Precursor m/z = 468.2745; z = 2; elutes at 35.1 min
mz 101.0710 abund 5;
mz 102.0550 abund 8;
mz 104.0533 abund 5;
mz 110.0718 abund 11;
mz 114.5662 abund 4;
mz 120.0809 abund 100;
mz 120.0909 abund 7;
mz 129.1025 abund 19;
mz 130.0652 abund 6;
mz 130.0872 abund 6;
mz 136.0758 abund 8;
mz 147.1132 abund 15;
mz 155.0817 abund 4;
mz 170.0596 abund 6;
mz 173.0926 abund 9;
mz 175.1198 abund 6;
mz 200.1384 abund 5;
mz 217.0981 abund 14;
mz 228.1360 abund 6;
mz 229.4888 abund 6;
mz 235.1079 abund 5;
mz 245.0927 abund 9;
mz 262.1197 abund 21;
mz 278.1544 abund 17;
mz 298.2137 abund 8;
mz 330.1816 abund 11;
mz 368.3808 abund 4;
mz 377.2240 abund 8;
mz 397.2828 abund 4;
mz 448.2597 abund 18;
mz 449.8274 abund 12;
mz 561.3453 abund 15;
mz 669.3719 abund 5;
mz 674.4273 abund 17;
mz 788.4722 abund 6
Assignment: FNIIAVMK
Reliability: very high
Modifications: none | Formula: C44H74N10O10S | Theoretical neutral mass: 934.5310 Da | Cleavages seen: 7 of 7
Ion assignments:
imm(F)	120.0809
b2	262.1197
y1-H2O	129.1025
y4	448.2597
y2	278.1544
y6	674.4273
y5	561.3453
y1	147.1132
b2-NH3	245.0927
y3	377.2240
IIA internal	298.2137
y7	788.4722
NI internal	228.1360
y1-NH3	130.0872
imm(M)	104.0533
NI-CO internal	200.1384
IIAV internal	397.2828

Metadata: Experimental condition: organism: Plasmodium falciparum; strain: NF54; extract: streptavidin pull-down of biotinylated proteins; method: nanoLC-MS/MS Orbitrap Exploris 480 DDA positive mode. Digestion was done with trypsin. The fragmentation method was HCD.